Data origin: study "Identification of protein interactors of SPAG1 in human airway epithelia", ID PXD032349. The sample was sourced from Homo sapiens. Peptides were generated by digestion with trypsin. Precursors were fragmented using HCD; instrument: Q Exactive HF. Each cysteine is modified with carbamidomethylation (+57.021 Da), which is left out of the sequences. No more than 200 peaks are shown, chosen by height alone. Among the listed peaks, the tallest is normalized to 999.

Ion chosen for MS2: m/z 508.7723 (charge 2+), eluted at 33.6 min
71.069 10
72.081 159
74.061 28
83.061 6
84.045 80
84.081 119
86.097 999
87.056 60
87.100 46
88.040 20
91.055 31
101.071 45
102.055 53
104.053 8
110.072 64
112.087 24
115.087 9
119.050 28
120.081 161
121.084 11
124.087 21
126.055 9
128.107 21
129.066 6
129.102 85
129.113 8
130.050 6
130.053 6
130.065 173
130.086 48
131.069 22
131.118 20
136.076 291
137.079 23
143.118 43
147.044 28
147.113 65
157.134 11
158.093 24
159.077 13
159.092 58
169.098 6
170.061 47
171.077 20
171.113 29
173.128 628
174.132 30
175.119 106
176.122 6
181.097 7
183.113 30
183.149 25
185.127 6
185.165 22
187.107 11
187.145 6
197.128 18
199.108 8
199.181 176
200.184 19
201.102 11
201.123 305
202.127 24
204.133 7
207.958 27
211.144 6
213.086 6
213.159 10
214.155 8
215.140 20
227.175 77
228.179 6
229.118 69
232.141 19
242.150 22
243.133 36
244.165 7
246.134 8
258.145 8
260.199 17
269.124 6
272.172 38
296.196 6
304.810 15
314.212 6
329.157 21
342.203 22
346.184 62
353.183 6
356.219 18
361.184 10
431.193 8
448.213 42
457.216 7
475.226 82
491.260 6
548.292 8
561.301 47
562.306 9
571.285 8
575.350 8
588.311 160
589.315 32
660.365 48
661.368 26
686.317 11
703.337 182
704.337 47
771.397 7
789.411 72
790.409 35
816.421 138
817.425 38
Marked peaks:
imm E-H2O 84.045
imm L/I 86.097
imm N 87.056
imm L/I+i 87.100
imm D 88.040
imm E 102.055
imm R-NH3 112.087
imm R 129.113
y1-NH3 158.093
a2 173.128
a2+i 174.132
y1 175.119
y1+i 176.122
b2-H2O 183.113
b2 201.123
b2+i 202.127
internal-LE-CO 215.140
internal-LD 229.118
y2 232.141
internal-LE 243.133
b3-H2O 296.196
b3 314.212
y3-NH3 329.157
internal-LLD 342.203
y3 346.184
y4-H2O 457.216
y4 475.226
y5-NH3 571.285
y5 588.311
y5+i 589.315
y6-NH3 686.317
y6 703.337
y6+i 704.337
y7 816.421
y7+i 817.425
Assignment: SLLDLENGR
ID confidence: high, 99%
Elemental formula: C42H73N13O16
Calculated monoisotopic mass: 1015.5298 Da
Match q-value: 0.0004
Source protein: Periplakin (PPL, O60437)
Probable co-eluting peptide: LLEVLSGER/2 at m/z 508.29, with b2 227.175, b3 356.219, y3 361.184, y4 448.213, y5 561.301, y6 660.365, y7 789.411